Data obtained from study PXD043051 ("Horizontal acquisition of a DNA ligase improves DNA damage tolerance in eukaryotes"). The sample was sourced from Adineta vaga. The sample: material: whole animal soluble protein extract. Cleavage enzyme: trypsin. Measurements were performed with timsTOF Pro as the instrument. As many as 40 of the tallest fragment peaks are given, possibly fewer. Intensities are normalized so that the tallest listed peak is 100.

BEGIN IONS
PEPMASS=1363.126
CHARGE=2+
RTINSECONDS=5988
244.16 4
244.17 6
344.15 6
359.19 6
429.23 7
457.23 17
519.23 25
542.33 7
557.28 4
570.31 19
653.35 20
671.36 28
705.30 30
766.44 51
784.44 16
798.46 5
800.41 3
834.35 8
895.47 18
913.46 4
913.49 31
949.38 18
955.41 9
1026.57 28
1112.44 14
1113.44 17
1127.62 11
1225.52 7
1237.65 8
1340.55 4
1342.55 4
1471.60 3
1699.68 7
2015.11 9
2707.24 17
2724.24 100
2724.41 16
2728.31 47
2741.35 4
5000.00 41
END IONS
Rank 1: DIDLLTIEITEEDLYDEWC(cam)DPK
Chance of being right: 0.99
Modified residues: carbamidomethylation on C19
Calculated monoisotopic mass: 2724.2364 Da
Cleavages seen: 17 of 21
Precursor neutral mass: 2724.237 Da
Fragment ions: 244.17 [y2+], 344.15 [b3+], 359.19 [y3+], 429.23 [a4+], 457.23 [b4+], 519.23 [y4+], 570.31 [b5+], 653.35 [b6-H2O+], 671.36 [b6+], 705.30 [y5+], 766.44 [b7-H2O+], 784.44 [b7+], 834.35 [y6+], 895.47 [b8-H2O+], 913.49 [b8+], 949.38 [y7+], 1026.57 [b9+], 1112.44 [y8+], 1113.44 [y8+ M+1], 1127.62 [b10+], 1225.52 [y9+], 1340.55 [y10+], 1699.68 [y13+]